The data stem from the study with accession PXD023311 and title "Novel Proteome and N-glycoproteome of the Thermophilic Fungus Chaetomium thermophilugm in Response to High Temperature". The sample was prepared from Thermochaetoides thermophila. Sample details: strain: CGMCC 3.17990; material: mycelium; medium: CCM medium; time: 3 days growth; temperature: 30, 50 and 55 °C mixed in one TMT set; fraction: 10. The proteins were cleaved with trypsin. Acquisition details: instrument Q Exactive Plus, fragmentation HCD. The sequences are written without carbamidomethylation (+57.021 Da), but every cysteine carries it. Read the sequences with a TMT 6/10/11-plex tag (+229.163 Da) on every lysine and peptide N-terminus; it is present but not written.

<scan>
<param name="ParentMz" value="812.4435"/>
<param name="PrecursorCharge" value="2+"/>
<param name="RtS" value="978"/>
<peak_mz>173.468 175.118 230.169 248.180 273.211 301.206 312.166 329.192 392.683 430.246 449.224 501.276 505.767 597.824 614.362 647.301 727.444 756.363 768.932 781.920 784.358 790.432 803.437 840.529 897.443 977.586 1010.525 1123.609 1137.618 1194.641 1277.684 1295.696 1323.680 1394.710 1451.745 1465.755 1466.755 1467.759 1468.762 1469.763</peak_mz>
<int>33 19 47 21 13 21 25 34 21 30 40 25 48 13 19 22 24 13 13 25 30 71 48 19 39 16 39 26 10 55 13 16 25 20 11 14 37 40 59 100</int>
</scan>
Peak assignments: 175.12 is y_1 +R; 329.19 is y_3 +PG; 501.28 is y_5 +AT; 614.36 is y_6 +I; 727.44 is y_7 +L; 840.53 is y_8 +L; 977.59 is y_9 +H; 1137.62 is y_10 +C; 1323.68 is y_12 +EG; 301.21 is b_1 +A; 430.25 is b_2 +E; 647.30 is b_4 +GC; 784.36 is b_5 +H; 897.44 is b_6 +L; 449.22 is b_6^2; 1010.53 is b_7 +L; 505.77 is b_7^2; 1123.61 is b_8 +I; 1194.64 is b_9 +A; 597.82 is b_9^2; 1295.70 is b_10 +T; 312.17 is y_3-NH3; 1277.68 is b_10-H2O; 273.21 is a_1; 756.36 is a_5; 803.44 is p-H2O^2; 230.17 is intact tag
Match: AEGCHLLIATPGR
Probability: 99%
Other contenders: -
Calculated monoisotopic mass: 1622.8766 Da | Backbone bonds with an ion: 11 of 12 | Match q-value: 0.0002 | Protein match: ATP-dependent RNA helicase (CTHT_0033080, G0S5I5) | Location: 208-220 | Taxon: Chaetomium thermophilum | Observed mass: 1622.872 Da